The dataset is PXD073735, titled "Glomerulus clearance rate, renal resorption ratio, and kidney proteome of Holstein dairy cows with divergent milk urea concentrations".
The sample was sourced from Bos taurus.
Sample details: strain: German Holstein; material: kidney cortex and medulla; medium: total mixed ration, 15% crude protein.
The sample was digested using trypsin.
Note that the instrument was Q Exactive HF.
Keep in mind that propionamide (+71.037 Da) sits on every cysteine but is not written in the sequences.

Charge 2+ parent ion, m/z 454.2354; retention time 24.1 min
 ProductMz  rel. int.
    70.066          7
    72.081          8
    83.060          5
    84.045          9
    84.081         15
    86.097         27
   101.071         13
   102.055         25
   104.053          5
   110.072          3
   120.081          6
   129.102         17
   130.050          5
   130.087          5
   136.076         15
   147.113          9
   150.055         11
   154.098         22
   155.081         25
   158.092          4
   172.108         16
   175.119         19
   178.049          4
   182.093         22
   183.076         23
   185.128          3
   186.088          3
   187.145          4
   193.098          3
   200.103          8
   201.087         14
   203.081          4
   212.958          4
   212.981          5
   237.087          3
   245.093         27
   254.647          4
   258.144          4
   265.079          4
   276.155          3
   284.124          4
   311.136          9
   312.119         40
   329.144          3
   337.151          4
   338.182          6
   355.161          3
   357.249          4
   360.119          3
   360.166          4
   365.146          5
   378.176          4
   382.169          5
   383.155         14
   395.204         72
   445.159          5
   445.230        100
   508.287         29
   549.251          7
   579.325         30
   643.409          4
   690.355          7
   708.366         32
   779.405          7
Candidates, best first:
1) QAEALGYR [very strong, 99%]
Mods: none | Elemental formula: C39H62N12O13 | Calculated mass: 906.4559 Da | Bond coverage: 7 of 7 | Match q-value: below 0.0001 | Neutral mass: 906.456 Da | Order not fixed by the main ion series: none
Assigned peaks: E-18 immonium = 84.045 | L/I immonium = 86.097 | a1 = 101.071 | E immonium = 102.055 | Y immonium = 136.076 | y1-17 = 158.092 | a2 = 172.108 | y1 = 175.119 | b2-18 = 182.093 | b2-17 = 183.076 | int. AL = 185.128 | b2 = 200.103 | int. AE = 201.087 | y4^2 = 254.647 | b3-18 = 311.136 | b3-17 = 312.119 | b3 = 329.144 | y2 = 338.182 | y3-17 = 378.176 | b4-18 = 382.169 | b4-17 = 383.155 | y3 = 395.204 | precursor-18^2 = 445.230 | y4 = 508.287 | y5 = 579.325 | y6-18 = 690.355 | y6 = 708.366 | y7 = 779.405